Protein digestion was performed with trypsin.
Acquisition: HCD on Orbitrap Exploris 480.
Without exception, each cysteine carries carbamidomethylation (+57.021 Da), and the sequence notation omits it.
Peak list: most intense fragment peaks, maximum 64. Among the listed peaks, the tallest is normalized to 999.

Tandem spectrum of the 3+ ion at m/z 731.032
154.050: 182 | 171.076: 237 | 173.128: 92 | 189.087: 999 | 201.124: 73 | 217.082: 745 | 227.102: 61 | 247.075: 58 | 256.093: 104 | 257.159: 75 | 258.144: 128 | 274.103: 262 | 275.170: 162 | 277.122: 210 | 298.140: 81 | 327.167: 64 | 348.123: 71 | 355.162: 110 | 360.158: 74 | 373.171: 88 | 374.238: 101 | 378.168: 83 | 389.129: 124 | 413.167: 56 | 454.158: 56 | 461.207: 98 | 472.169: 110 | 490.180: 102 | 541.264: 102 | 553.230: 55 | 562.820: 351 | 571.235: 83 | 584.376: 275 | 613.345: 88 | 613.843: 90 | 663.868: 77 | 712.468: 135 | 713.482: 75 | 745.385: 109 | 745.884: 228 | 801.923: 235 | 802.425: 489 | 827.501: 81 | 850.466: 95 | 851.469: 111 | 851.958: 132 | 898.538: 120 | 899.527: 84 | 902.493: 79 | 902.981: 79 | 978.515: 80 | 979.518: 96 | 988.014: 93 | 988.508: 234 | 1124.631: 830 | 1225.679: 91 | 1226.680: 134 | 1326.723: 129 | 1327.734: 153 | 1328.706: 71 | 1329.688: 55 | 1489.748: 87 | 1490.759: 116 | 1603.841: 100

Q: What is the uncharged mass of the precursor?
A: 2190.074 Da, the result of (m/z minus 1.00728) times 3.

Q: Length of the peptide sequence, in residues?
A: Residue count: 20.

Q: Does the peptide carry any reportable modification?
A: Yes. Mods: dioxidation on M8.

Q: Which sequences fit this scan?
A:
1. SEGDTVLM(diox)TTPEADKPIVQK (90%)

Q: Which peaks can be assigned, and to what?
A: internal TV-CO at 173.128; a2 at 189.087; internal TV at 201.124; b2 at 217.082; internal PE at 227.102; b3-H2O at 256.093; y2-H2O at 257.159; y2-NH3 at 258.144; b3 at 274.103; y2 at 275.170; internal LM(diox) at 277.122; internal PEA at 298.140; internal LM(diox)T-H2O at 360.158; internal GDTV at 373.171; y3 at 374.238; internal LM(diox)T at 378.168; b4 at 389.129; internal PEAD at 413.167; b5-H2O at 472.169; b5 at 490.180; internal PEADK at 541.264; y10++ at 562.820; b6-H2O at 571.235; y5 at 584.376; y11++ at 613.345; y11++ isotope at 613.843; y12++ at 663.868; y6 at 712.468; y13++ at 745.385; y14++ at 801.923; y7 at 827.501; y15++ at 851.469; y8 at 898.538; y18++ at 988.014; y10 at 1124.631; y11 at 1225.679; y11 isotope at 1226.680; y12 at 1326.723; y12 isotope at 1327.734; y13 at 1489.748; y13 isotope at 1490.759

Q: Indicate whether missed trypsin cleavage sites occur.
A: No, none.